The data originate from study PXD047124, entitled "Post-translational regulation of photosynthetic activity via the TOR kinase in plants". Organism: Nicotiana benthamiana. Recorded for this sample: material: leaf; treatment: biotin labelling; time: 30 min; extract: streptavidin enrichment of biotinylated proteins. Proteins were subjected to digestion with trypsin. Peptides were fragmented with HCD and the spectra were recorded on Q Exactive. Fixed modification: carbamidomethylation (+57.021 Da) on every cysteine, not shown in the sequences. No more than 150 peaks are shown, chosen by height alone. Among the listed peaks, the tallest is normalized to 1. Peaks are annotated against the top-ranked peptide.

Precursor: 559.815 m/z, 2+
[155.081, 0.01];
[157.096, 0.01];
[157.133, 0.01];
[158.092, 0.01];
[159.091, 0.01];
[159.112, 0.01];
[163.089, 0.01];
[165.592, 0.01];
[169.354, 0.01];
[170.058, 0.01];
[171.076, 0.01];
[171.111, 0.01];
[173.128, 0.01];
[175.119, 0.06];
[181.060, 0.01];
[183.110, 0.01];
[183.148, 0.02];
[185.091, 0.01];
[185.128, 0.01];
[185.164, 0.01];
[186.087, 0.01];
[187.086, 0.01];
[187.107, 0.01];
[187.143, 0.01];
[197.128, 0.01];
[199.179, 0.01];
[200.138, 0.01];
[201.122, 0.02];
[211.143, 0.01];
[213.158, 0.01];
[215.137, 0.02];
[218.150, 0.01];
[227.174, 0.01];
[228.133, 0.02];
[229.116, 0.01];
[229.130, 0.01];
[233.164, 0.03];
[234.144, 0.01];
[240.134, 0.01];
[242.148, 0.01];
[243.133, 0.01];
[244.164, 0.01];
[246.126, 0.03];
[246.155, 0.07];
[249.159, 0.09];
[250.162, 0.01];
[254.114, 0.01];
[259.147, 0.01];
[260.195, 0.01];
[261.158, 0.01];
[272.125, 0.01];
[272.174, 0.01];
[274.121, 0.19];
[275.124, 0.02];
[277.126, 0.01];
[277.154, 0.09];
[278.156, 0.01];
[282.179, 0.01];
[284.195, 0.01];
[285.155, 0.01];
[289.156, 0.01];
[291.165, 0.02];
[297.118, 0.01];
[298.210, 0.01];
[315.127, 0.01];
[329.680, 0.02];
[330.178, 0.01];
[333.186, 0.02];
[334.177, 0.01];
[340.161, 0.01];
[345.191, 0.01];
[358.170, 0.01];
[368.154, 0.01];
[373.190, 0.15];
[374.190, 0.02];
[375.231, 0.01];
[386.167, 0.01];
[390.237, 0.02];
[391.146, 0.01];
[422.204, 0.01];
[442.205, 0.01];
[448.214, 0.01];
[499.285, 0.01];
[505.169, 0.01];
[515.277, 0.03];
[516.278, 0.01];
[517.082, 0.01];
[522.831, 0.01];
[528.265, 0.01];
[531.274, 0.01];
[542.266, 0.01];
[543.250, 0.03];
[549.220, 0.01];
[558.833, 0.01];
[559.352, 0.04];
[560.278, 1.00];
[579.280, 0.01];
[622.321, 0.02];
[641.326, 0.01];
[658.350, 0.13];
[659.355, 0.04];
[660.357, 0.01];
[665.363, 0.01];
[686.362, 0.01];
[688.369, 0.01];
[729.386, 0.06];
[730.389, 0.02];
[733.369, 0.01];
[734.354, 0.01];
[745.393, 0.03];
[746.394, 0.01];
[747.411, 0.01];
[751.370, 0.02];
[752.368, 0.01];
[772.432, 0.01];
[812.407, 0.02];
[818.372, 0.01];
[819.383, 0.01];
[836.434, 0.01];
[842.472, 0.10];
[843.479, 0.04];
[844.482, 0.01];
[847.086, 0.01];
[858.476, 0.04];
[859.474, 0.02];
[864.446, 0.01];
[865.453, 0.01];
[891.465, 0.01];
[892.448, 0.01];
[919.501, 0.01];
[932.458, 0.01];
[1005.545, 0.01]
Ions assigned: 175.119: y1, 333.186: y3, 448.214: y4, 658.350: y6, 329.680: y6(2+), 729.386: y7, 842.472: y8, 277.154: b2, 390.237: b3, 158.092: y1-NH3, 641.326: y6-NH3, 259.147: b2-H2O, 249.159: a2, 282.179: internal LAP, 298.210: internal LLA, 250.162: a2 M+1, 278.156: b2 M+1, 330.178: y6(2+) M+1, 659.355: y6 M+1, 660.357: y6 M+2, 730.389: y7 M+1, 843.479: y8 M+1, 844.482: y8 M+2
Likeliest peptide: YLLAPIDASR [95%]
Modifications: none
Monoisotopic mass: 1117.6132 Da
Observed mass: 1117.615 Da
Residues whose order the peaks leave open: Y1-L2, P5-I6, A8-S9